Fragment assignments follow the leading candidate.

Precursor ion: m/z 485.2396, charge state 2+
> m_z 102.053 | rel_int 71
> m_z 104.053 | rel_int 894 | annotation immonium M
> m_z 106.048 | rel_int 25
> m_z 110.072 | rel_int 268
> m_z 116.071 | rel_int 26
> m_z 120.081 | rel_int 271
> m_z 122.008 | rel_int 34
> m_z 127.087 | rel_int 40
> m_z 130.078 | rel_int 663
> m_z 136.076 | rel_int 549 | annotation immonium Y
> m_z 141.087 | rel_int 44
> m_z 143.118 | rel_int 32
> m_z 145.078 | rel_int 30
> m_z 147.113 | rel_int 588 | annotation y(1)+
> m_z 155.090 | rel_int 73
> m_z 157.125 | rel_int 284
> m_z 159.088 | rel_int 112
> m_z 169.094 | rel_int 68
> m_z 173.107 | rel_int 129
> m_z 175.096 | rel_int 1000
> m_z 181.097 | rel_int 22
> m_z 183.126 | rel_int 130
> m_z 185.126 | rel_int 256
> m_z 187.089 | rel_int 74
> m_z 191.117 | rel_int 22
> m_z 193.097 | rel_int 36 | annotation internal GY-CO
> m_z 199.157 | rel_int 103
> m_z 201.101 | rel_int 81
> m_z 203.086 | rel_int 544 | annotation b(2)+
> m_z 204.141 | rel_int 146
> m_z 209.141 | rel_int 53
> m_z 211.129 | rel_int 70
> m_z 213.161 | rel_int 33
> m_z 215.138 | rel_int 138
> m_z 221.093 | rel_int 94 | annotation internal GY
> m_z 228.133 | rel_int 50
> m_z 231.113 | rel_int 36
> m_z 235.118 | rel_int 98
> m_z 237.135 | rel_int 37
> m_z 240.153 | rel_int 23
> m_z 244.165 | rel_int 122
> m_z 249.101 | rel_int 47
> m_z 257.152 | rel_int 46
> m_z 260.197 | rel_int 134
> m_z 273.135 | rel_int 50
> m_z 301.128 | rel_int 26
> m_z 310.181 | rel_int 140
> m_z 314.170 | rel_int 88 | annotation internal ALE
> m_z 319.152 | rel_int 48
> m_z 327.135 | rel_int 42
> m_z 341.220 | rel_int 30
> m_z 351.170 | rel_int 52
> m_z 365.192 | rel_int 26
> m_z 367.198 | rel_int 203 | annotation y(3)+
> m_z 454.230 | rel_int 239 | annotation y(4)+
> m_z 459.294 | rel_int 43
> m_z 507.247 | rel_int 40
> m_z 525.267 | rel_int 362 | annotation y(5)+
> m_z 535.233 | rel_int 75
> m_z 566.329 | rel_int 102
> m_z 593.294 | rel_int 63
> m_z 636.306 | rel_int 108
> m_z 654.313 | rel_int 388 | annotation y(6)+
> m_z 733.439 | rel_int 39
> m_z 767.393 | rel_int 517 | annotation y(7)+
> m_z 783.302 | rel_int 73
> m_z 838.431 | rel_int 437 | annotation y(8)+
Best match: MALEASGYK (confidence 99%)
Formula: C42H68N10O14S
Calculated mass: 968.4637 Da
Precursor error: +1.0 ppm
Bonds covered: 7 of 8
Measured neutral mass: 968.465 Da
Residues the ladder does not order: G7-Y8

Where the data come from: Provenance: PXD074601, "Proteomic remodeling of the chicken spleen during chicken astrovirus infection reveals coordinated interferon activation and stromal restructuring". Source species: Gallus gallus. The sample: strain: specific-pathogen-free White Leghorn; material: spleen; time: 4 days post-infection. The protein sample was treated with trypsin for digestion. Spectrometer: Q Exactive.